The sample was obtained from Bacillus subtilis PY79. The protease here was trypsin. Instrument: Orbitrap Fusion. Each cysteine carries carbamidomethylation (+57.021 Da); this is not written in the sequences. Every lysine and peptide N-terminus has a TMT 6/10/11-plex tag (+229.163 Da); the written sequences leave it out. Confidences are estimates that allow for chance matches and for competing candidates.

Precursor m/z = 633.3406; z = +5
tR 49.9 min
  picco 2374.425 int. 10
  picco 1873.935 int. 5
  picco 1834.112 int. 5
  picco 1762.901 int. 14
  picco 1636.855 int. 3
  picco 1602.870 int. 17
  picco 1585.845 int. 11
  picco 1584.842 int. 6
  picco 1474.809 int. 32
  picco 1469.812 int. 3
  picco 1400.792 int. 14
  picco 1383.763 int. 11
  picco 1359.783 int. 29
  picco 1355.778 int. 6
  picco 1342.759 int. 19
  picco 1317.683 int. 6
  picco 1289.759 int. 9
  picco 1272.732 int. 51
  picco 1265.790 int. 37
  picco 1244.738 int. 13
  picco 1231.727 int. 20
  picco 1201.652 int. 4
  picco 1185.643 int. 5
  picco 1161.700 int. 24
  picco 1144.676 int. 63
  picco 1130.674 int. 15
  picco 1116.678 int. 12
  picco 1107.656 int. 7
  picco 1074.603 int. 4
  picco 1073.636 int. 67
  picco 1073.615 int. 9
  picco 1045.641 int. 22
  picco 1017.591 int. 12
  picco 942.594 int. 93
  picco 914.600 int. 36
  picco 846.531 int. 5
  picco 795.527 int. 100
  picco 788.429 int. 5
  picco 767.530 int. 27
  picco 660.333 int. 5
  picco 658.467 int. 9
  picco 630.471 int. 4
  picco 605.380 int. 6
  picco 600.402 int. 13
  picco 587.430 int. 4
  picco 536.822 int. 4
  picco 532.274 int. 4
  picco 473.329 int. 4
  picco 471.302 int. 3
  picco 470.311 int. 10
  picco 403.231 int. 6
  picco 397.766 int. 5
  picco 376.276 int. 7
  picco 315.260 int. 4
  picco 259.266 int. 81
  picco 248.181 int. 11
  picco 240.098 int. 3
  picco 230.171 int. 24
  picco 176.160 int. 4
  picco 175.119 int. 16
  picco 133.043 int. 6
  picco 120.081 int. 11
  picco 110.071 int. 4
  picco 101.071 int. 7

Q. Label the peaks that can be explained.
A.
175.119  y1
403.231  y3
532.274  y4
660.333  y5
1017.591  y6
1130.674  y7
1231.727  y8
1359.783  y9
1474.809  y10
1602.870  y11
1762.901  y12
587.430  b1
658.467  b2
795.527  b3
942.594  b4
1073.636  b5
1144.676  b6
1272.732  b7
1400.792  b8
1342.759  y9-NH3
1585.845  y11-NH3
1873.935  y13-NH3
1383.763  b8-NH3
630.471  a2
767.530  a3
914.600  a4
1045.641  a5
1116.678  a6
1244.738  a7
101.071  imm Q
110.071  imm H
120.081  imm F
133.043  imm C(cam)
230.171  cleaved tag

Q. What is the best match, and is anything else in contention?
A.
1) KAHFMAQQCQDQTLKQELDR: 99%

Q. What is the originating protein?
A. Uncharacterized protein YuzM (yuzM, C0H3R1), residues 35 to 54.

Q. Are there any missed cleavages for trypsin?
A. Yes, 2: after K1 and K15.